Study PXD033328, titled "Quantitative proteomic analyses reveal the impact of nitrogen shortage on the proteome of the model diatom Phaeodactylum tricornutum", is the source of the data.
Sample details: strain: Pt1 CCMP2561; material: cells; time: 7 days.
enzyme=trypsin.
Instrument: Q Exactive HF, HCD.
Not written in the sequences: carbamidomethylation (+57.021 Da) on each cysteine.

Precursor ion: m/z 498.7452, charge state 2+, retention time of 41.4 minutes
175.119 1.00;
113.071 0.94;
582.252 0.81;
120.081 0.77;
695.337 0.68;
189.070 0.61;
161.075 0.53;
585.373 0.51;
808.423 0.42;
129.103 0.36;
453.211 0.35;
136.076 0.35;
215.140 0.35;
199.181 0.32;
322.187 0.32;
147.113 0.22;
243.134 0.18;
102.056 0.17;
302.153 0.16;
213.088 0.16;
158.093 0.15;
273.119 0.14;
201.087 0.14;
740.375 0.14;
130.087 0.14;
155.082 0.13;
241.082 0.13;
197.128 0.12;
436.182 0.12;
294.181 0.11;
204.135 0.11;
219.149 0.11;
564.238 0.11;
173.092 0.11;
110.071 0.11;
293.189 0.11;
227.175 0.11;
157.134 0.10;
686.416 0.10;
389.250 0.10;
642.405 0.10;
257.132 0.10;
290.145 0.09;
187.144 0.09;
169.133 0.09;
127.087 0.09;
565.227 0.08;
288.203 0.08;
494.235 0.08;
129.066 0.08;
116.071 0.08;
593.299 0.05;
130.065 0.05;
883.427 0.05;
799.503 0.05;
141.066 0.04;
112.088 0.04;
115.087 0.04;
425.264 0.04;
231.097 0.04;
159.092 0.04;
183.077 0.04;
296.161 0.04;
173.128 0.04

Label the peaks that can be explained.
175.119 y1 +R; 290.145 y2 +D; 453.211 y3 +Y; 582.252 y4 +E; 695.337 y5 +I; 808.423 y6 +L; 189.070 b2 +GM; 302.153 b3 +L; 158.093 y1-NH3; 273.119 y2-NH3; 436.182 y3-NH3; 564.238 y4-H2O; 565.227 y4-NH3; 161.075 a2; 199.181 int. LI-CO; 215.140 int. IE-CO; 227.175 int. LI; 243.134 int. IE; 102.056 immonium E; 112.088 immonium R-NH3; 136.076 immonium Y

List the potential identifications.
GMLIEYDR
Conf.: 99%

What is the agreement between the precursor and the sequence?
The computed m/z is 498.7446; the error is therefore +1.2 ppm.